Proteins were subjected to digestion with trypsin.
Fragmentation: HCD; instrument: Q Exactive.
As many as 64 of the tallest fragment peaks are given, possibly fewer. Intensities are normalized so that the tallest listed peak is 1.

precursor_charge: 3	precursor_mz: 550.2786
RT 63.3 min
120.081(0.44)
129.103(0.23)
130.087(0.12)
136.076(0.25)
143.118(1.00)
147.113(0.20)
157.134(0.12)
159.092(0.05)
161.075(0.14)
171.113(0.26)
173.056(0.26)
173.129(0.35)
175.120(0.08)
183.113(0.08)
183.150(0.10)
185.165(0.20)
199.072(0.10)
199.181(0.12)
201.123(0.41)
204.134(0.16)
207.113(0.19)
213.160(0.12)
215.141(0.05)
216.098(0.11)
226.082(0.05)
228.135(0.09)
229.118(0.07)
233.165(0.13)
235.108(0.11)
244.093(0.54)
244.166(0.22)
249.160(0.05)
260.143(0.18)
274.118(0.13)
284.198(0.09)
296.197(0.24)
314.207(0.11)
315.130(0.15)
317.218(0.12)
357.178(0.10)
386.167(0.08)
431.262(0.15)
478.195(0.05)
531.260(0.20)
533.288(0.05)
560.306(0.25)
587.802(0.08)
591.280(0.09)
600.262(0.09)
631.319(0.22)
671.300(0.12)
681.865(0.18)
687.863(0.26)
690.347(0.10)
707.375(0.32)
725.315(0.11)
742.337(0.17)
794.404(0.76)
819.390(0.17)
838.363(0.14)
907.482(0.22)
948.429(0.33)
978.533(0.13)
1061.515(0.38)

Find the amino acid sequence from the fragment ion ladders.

The precursor ion (m/z 550.2786, charge 3+) has a neutral mass of 1647.814 Da.

The y-ion series, read from the C-terminus, with a start of 19.018 (water plus a proton):
y1 147.113: +128.095 = K
y2 204.134: +57.021 = G
y3 317.218: +113.084 = L/I
y4 431.262: +114.044 = N
y5 560.306: +129.044 = E
y6 707.375: +147.069 = F
y7 794.404: +87.029 = S
y8 907.482: +113.078 = L/I
y9 978.533: +71.051 = A
Gap between the last y ion and the whole peptide (MH+): 670.29 = an unresolved gap

b ions, from the N-terminus, starting at a proton (1.007):
b2 173.056: +172.049 = a gap consistent with D + G
b3 244.093: +71.037 = A
b4 357.178: +113.085 = L/I
b6 600.262: +243.084 = a gap consistent with D + Q, or E + N, or G + W
b7 671.300: +71.038 = A
b8 742.337: +71.037 = A

Result: <172.049>AL<243.084>AALSFENLGK, incomplete where a mass is shown. I and L are not distinguished.

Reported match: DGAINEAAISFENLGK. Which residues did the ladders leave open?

DG accounts for the 172.049 gap (calc. 172.048).
NE accounts for the 243.084 gap (calc. 243.086).
Peptide mass: 1647.810 Da (calculated).

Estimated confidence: 0.99
Assigned peaks:
m/z 794.404: y7
m/z 244.093: b3
m/z 120.081: Imm-F
m/z 707.375: y6
m/z 173.056: b2
m/z 560.306: y5
m/z 129.103: y1-H2O
m/z 907.482: y8
m/z 147.113: y1
m/z 742.337: b8
m/z 204.134: y2
m/z 431.262: y4
m/z 315.130: internal NEA
m/z 978.533: y9
m/z 317.218: y3
m/z 671.300: b7
m/z 130.087: y1-NH3
m/z 216.098: a3
m/z 725.315: b8-NH3
m/z 357.178: b4
m/z 690.347: y6-NH3
m/z 600.262: b6
m/z 386.167: internal NEAA
m/z 226.082: b3-H2O
m/z 478.195: internal SFEN